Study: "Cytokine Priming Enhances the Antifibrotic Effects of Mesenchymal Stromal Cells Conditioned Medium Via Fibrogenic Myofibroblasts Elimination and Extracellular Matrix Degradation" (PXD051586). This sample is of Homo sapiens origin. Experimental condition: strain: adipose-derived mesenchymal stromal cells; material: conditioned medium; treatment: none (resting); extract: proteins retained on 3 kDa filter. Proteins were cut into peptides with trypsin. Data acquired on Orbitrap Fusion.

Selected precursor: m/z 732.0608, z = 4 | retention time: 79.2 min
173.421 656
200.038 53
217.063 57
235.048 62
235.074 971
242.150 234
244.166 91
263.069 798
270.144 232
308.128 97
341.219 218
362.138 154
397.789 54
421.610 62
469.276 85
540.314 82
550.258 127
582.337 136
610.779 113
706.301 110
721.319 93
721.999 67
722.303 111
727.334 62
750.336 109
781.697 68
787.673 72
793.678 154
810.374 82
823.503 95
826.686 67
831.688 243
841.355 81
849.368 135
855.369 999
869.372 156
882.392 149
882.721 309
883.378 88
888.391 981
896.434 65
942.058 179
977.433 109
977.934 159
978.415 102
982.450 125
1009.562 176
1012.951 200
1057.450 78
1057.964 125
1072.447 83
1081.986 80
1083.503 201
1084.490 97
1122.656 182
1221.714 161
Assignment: TC[+58.0055]VADESHAGC[+58.0055]EK[+58.0055]SLHTLFGDELC[+58.0055]K
Probability: 70%
Other contenders: something unlisted 30%
Fragment ions: y2 (308.128) | y4 (550.258) | y6 (722.303) | y7 (869.372) | y8 (982.450) | y9 (1083.503) | y10^2 (610.779) | y16^2 (977.433) | y17^2 (1012.951) | y18^3 (721.319) | y19^3 (750.336) | y21^3 (831.688) | y22^3 (855.369) | y23^3 (888.391) | y24^3 (942.058) | b2 (263.069) | b3 (362.138) | a2 (235.074) | y16^2 M+1 (977.934)